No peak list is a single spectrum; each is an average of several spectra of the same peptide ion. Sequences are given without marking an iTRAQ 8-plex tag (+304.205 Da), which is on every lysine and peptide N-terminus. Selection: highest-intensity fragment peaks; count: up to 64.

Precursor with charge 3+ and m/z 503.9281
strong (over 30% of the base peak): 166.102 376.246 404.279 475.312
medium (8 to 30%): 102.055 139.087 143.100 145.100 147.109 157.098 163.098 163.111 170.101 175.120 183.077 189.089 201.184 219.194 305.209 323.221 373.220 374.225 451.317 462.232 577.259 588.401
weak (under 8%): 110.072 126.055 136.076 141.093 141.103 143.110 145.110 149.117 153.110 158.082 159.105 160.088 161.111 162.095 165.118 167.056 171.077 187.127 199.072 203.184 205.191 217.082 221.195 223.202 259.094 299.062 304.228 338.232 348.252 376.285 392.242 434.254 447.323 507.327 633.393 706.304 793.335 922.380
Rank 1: AVIESEN[+0.9840]SAER
Confidence: near certain
Formula: C55[13C]7H104N17[15N]O25; Cleavages seen: 8 of 10; Protein's organism: Escherichia coli; Order not fixed by the main ion series: S8-E10
Peak labels: imm(E) = 102.055, y1 = 175.120, cleaved tag = 305.209, a1 = 348.252, b1 = 376.246, a2 = 447.323, y4 = 462.232, b2 = 475.312, y5 = 577.259, b3 = 588.401, y6 = 706.304, y7 = 793.335, y8 = 922.380

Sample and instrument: Organism of origin: Escherichia coli. Fragmentation = HCD.